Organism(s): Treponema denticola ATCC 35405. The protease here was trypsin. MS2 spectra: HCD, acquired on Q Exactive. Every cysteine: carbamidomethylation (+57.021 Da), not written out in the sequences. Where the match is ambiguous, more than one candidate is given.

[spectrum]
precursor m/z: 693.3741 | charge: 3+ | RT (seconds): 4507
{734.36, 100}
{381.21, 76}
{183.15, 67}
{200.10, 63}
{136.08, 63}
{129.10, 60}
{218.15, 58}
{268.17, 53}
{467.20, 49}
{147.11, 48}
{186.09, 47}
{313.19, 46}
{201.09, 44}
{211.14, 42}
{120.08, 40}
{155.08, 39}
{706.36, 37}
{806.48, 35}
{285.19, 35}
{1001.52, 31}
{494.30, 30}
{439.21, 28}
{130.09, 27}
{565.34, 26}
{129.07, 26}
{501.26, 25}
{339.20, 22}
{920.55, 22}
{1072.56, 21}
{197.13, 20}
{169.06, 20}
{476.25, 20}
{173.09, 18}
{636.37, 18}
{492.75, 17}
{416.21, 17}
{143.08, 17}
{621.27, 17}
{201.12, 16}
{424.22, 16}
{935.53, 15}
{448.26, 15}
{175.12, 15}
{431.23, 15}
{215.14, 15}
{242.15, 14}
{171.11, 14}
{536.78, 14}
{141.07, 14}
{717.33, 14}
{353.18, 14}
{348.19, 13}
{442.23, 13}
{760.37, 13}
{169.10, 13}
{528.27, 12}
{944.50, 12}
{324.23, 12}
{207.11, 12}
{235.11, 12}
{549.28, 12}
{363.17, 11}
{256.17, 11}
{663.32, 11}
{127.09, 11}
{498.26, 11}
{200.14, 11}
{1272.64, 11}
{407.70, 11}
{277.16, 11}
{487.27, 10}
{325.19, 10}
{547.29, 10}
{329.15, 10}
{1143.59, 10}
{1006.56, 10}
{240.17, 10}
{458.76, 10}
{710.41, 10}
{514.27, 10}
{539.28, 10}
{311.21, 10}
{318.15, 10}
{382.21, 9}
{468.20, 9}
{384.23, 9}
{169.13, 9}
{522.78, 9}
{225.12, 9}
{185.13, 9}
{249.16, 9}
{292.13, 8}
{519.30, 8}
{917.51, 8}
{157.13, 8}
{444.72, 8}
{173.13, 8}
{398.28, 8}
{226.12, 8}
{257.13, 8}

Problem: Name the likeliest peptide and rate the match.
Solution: ANSGHPGLPLGAAELGAALYAK 0.99

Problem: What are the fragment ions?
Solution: 127.09 [int. PG-28]; 129.07 [int. GA]; 129.10 [y1-18]; 130.09 [y1-17]; 136.08 [immonium Y]; 143.08 [int. AA]; 147.11 [y1]; 155.08 [int. PG]; 157.13 [int. AL-28]; 169.06 [b2-17]; 171.11 [int. GL]; 173.09 [int. AE-28]; 183.15 [int. LP-28]; 185.13 [int. AL]; 186.09 [b2]; 200.10 [int. GAA]; 200.14 [y2-18]; 201.09 [int. AE]; 201.12 [y2-17]; 211.14 [int. LP]; 218.15 [y2]; 242.15 [int. LGA]; 249.16 [int. LY-28]; 256.17 [int. AAL]; 268.17 [int. PGL]; 277.16 [int. LY]; 313.19 [int. LGAA]; 324.23 [int. LPL]; 329.15 [int. GAAE]; 339.20 [int. PLGA]; 348.19 [int. ALY]; 381.21 [y3]; 407.70 [b9-17^2+]; 416.21 [b9^2+]; 439.21 [a5]; 467.20 [b5]; 492.75 [b11-17^2+]; 494.30 [y4]; 501.26 [b11^2+]; 528.27 [b12-17^2+]; 536.78 [b12^2+]; 539.28 [int. PLGAAE]; 565.34 [y5]; 621.27 [b7]; 636.37 [y6]; 706.36 [a8]; 717.33 [b8-17]; 734.36 [b8]; 806.48 [y8]; 917.51 [y9-18]; 935.53 [y9]; 944.50 [b10]; 1001.52 [b11]; 1006.56 [y10]; 1072.56 [b12]; 1143.59 [b13]; 1272.64 [b14]